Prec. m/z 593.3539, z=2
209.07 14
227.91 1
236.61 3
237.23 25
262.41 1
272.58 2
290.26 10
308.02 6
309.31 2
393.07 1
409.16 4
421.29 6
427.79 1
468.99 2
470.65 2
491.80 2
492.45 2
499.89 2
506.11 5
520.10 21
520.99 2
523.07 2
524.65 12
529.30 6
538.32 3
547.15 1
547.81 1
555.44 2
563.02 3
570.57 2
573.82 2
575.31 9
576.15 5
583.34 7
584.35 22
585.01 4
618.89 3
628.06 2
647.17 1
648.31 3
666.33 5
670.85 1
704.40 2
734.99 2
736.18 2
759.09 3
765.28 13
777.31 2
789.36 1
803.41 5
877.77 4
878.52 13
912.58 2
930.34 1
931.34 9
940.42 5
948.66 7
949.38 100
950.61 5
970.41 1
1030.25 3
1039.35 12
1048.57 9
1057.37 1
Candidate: HVAIVKEYVK (very high, 99%)
Chemical formula: C56H92N14O14
Calculated monoisotopic mass: 1184.6917 Da
Error: +1.3 ppm
Matched intensity: 70%
Cleavages seen: 9 of 9
Measured neutral mass: 1184.693 Da
Order taken from the database: none
Fragment matches:
m/z 209.07: a2+
m/z 237.23: b2+
m/z 290.26: b3-H2O+
m/z 308.02: b3+
m/z 409.16: y3+
m/z 421.29: b4+
m/z 520.10: b5+ or y4-H2O+
m/z 524.65: y9++
m/z 538.32: y4+
m/z 584.35: prec-H2O++
m/z 666.33: y5+
m/z 765.28: y6+
m/z 878.52: y7+
m/z 931.34: y8-H2O+
m/z 940.42: b8+
m/z 949.38: y8+
m/z 1039.35: b9+
m/z 1048.57: y9+

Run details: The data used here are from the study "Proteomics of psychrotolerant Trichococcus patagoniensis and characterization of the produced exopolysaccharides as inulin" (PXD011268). The material is from Trichococcus patagoniensis. The sample: strain: DSM 18806T; material: cells; treatment: growth at 30 °C; extract: French press lysate, in-gel tryptic digest; fraction: gel slice a. Digestion enzyme: trypsin. MS instrument: LTQ Orbitrap | fragmentation: CID. Fragments were measured at unit resolution, so match them within 0.5 m/z.